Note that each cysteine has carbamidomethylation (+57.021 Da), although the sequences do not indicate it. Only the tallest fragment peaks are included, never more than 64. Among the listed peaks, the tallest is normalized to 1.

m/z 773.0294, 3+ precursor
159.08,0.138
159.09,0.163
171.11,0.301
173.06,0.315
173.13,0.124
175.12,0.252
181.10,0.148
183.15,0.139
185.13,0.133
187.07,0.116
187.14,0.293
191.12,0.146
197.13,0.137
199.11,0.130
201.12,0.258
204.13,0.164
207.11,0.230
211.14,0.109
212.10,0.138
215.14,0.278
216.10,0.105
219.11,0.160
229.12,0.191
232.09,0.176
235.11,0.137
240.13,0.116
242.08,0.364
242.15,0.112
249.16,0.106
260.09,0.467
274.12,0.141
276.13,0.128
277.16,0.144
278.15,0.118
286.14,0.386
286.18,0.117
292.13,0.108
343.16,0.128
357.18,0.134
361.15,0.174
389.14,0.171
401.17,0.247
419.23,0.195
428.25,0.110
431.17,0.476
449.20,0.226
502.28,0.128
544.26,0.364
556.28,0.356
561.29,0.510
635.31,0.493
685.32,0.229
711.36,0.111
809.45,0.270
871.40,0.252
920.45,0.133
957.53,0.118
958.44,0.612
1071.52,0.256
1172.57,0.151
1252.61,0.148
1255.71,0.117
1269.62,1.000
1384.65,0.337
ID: no reliable match

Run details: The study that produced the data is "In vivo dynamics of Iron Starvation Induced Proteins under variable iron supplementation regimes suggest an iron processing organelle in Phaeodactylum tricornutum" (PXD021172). Origin (species): Phaeodactylum tricornutum. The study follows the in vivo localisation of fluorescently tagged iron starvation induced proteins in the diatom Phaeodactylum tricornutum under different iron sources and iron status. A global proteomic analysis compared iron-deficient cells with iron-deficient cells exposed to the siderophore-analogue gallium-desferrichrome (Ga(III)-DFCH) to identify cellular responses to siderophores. Recorded for this sample: material: cells. Cleavage enzyme: trypsin. Recorded on Q Exactive Plus.